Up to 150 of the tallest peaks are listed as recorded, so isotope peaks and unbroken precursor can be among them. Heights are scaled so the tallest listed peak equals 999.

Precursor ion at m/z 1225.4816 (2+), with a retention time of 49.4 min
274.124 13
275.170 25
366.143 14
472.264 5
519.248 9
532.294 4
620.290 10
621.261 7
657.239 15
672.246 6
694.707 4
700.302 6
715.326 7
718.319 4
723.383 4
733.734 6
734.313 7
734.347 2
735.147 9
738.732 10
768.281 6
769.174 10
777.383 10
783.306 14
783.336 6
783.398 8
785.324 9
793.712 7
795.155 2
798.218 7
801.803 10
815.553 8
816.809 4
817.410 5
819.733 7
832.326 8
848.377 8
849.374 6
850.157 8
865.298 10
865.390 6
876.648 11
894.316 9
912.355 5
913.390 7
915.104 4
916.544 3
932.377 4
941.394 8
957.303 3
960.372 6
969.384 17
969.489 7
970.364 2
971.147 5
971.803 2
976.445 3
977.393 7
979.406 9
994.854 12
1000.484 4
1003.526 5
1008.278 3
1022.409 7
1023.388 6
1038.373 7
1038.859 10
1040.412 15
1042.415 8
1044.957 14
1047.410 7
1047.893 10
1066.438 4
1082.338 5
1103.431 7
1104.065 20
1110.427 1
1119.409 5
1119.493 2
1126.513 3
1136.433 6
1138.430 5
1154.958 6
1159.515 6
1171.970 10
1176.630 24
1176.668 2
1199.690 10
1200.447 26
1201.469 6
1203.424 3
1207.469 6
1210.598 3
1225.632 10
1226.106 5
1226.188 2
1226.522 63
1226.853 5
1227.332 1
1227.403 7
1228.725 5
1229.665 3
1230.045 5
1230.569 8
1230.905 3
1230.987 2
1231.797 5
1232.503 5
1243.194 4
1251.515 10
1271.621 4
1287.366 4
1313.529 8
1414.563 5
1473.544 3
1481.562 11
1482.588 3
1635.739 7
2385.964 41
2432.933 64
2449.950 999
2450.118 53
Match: LMLC[Carbamidomethyl]TNDEC[Carbamidomethyl]IC[Carbamidomethyl]AGENC[Carbamidomethyl]SM[Oxidation]QK
Match probability: 0.90
Mods: carbamidomethylation on C4, carbamidomethylation on C9, carbamidomethylation on C11, carbamidomethylation on C16 and oxidation on M18
Elemental formula: C93H156N28O37S6
Theoretical neutral mass: 2448.9510 Da
Precursor error: -1.0 ppm
Share of listed intensity explained: 59%
Backbone bonds with an ion: 10 of 19
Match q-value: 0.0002
Residues the ladder does not order: L1-M2, L3-D7, N15-M18, Q19-K20
Fragment assignments: y2 275.170 | b6-H2O 715.326 | y6 783.306 | y13^2 801.803 | b7 848.377 | b7+i 849.374 | y7 912.355 | b8-NH3 960.372 | y8 969.384 | b8 977.393 | y9-H2O 1022.409 | y9-NH3 1023.388 | y17-NH3^2 1038.373 | y9 1040.412 | y18^2 1103.431 | b9-H2O 1119.409 | y10 1200.447 | b10-H2O 1232.503 | y11 1313.529 | y12 1473.544 | b12 1481.562 | parent 2449.950

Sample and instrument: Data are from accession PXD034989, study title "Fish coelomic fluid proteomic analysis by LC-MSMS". Proteins were proteolysed with trypsin. These spectra were measured on timsTOF Pro.